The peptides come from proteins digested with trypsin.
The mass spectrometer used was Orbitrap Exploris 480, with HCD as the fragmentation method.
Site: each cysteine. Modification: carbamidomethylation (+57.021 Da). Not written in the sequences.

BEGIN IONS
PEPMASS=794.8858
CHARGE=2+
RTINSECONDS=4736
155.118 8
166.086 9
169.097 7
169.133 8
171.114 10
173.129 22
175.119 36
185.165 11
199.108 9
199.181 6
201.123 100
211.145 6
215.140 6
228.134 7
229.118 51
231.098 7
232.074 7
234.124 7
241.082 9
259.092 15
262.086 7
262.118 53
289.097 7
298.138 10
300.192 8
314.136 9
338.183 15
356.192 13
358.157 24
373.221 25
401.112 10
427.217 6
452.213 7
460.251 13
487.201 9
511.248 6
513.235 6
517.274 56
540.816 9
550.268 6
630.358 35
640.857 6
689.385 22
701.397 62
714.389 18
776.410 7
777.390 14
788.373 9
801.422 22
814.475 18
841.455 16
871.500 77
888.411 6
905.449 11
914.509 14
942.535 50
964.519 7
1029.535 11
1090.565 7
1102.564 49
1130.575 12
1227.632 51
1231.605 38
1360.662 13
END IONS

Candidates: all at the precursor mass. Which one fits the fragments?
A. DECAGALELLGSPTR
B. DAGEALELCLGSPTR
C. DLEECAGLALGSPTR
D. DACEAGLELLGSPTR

Answer: C

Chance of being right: 0.99
Ion assignments:
- internal GL, 171.114
- y1, 175.119
- internal PT, 199.108
- a2, 201.123
- b2, 229.118
- internal EE-CO, 231.098
- internal CA, 232.074
- internal EE-H2O, 241.082
- internal EE, 259.092
- internal CAG, 289.097
- y3-NH3, 356.192
- b3, 358.157
- y3, 373.221
- y4, 460.251
- b4, 487.201
- y5, 517.274
- y6, 630.358
- y7, 701.397
- y8, 814.475
- y9, 871.500
- y10, 942.535
- y11, 1102.564
- y12, 1231.605
- y13, 1360.662
Probably mixed in: FNVPTDLSPNQTVR/2 at m/z 794.41, with b2 262.118, y6 714.389, y7 801.422, y8 914.509, y9 1029.535, y10 1130.575, y11 1227.632